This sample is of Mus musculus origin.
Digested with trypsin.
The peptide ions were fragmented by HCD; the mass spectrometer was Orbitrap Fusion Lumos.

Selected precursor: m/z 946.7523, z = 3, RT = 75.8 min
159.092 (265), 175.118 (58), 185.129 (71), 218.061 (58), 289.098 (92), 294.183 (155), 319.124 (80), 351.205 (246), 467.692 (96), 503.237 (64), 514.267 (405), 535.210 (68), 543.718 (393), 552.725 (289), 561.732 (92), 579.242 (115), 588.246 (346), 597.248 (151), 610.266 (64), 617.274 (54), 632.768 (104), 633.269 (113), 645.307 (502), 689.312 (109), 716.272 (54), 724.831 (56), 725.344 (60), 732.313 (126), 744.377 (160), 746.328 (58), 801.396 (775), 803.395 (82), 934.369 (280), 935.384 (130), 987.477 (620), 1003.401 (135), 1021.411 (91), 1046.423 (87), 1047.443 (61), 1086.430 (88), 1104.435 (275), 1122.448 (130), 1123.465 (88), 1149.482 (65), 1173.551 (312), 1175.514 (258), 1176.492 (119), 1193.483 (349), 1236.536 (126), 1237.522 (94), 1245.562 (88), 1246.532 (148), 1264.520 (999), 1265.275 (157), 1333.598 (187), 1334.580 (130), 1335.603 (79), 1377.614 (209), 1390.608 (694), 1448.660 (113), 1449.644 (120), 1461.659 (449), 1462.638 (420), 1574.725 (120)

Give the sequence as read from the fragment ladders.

The precursor is at m/z 946.7523, its charge is 3+, and its neutral mass is 2837.235 Da.

y ladder as read from the C-terminus, with water plus a proton (19.018) as the base:
y2 294.183: +275.165 = a gap consistent with F + K
y3 351.205: +57.022 = G
y4 514.267: +163.062 = Y
y5 645.307: +131.040 = M
y6 744.377: +99.070 = V
y7 801.396: +57.019 = G
y8 987.477: +186.081 = W
y9 1173.551: +186.074 = W
y10 1333.598: +160.047 = C(+57.02)
y11 1390.608: +57.010 = G
y12 1461.659: +71.051 = A
y13 1574.725: +113.066 = L/I
Spacing between the final y ion and MH+: 1263.52 = a gap of unknown composition

Here is the b series, read from the N-terminus and starting from a proton (1.007):
b 503.237: +502.230 = a gap of unknown composition
b 617.274: +114.037 = tentatively N, or G + G
b 732.313: +115.039 = D
b 934.369: +202.056 = a gap consistent with D + S
b 1021.411: +87.042 = S
b 1122.448: +101.037 = T
b 1193.483: +71.035 = A
b 1264.520: +71.037 = A
b 1377.614: +113.094 = L/I
b 1448.660: +71.046 = A

These steps get as far as [502.230 Da][114.037 Da]D[202.056 Da]STAALAGC[Carbamidomethyl]WWGVMYG[275.165 Da], leaving the gaps open. I and L are not distinguished.

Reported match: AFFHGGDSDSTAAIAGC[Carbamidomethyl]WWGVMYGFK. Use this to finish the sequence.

Gap 502.230 -> AFFH (502.233)
Gap 114.037 -> GG (114.043)
Gap 202.056 -> SD (202.059)
Gap 275.165 -> FK (275.163)
The whole peptide comes to 2837.237 Da, against 2837.235 measured.

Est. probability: 0.99
Fragment annotation:
  159.092 immonium W
  185.129 AI internal
  218.061 GC[Carbamidomethyl] internal
  289.098 AGC[Carbamidomethyl] internal
  294.183 y2+
  351.205 y3+
  467.692 b9++
  503.237 b4+
  514.267 y4+
  552.725 b11-H2O++
  561.732 b11++
  588.246 b12-H2O++
  597.248 b12++
  617.274 b6+
  632.768 b13++
  633.269 b13++ 13C
  645.307 y5+
  689.312 b14++
  724.831 b15++
  732.313 b7+
  744.377 y6+
  801.396 y7+
  934.369 b9+
  987.477 y8+
  1003.401 b10-H2O+
  1021.411 b10+
  1104.435 b11-H2O+
  1122.448 b11+
  1173.551 y9+
  1193.483 b12+
  1236.536 a13+
  1246.532 b13-H2O+
  1264.520 b13+
  1333.598 y10+
  1377.614 b14+
  1390.608 y11+
  1448.660 b15+
  1461.659 y12+
  1574.725 y13+